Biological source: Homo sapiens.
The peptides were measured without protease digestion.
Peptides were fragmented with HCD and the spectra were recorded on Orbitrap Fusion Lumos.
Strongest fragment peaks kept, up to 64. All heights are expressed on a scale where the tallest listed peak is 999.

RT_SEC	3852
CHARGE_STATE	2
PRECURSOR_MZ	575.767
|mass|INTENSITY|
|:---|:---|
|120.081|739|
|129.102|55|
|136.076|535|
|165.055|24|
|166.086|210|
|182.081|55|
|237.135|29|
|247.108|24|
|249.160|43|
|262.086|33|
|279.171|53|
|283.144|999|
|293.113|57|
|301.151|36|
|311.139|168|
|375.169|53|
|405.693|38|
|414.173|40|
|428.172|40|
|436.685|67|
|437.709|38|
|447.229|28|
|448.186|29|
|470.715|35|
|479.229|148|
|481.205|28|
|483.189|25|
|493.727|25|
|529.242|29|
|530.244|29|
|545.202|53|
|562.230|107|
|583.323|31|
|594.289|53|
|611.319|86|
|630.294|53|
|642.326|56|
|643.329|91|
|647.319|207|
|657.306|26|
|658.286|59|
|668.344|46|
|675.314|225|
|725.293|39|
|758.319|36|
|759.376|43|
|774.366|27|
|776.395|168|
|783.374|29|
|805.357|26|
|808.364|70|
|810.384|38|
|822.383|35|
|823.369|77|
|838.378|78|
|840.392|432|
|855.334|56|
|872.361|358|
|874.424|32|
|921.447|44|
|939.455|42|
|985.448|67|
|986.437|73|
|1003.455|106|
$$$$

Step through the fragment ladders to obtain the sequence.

The precursor has m/z 575.767 and charge 2+, which gives a neutral mass of 1149.519 Da.

y fragments, read from the C-terminus, starting with one water and one proton (19.018):
y1 166.086: +147.068 = F
y2 279.171: +113.085 = L/I
y? 668.344: +389.173 = an unassigned stretch
y? 783.374: +115.030 = D
y? 840.392: +57.018 = G
y? 1003.455: +163.063 = Y
Interval from the last y ion to the full peptide (MH+): 147.07 = F

b ions in order from the N-terminus, measured from a proton (1.007):
b2 311.139: +310.132 = a mass that would fit F + Y
b4 483.189: +172.050 = a mass that would fit D + G
b6 758.319: +275.130 = a mass that would fit F + Q, or K + M(+15.99)
b7 872.361: +114.042 = N
b8 985.448: +113.087 = L/I
What remains between the final b ion and the whole peptide (MH+, less water)? 147.07 = F

That gives FYGD[275.130 Da]NLF; these steps do not settle the rest. Mass does not tell L from I, so L stands for either.

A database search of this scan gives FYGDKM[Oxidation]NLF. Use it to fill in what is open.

KM[Oxidation] accounts for the 275.130 gap (calc. 275.130).
Total: 1149.516 Da calculated, 1149.519 Da from the precursor.

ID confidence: near certain, 99%
Peak annotations: y_1 = 166.09, y_2 = 279.17, y_5 = 668.34, y_6 = 783.37, y_7 = 840.39, y_8 = 1003.46, b_2 = 311.14, b_4 = 483.19, b_6 = 758.32, b_7 = 872.36, b_7^2 = 436.69, b_8 = 985.45, y_7-CH4SO = 776.40, y_7-H2O = 822.38, y_7-NH3 = 823.37, y_8-CH4SO = 939.46, y_8-NH3 = 986.44, b_7-CH4SO = 808.36, b_7-NH3 = 855.33, b_7-NH3^2 = 428.17, b_8-CH4SO = 921.45, a_2 = 283.14, int(M[Oxidation]N) = 262.09, int(GDK) = 301.15, int(M[Oxidation]NL) = 375.17, int(GDKM[Oxidation]) = 448.19, imm F = 120.08, imm Y = 136.08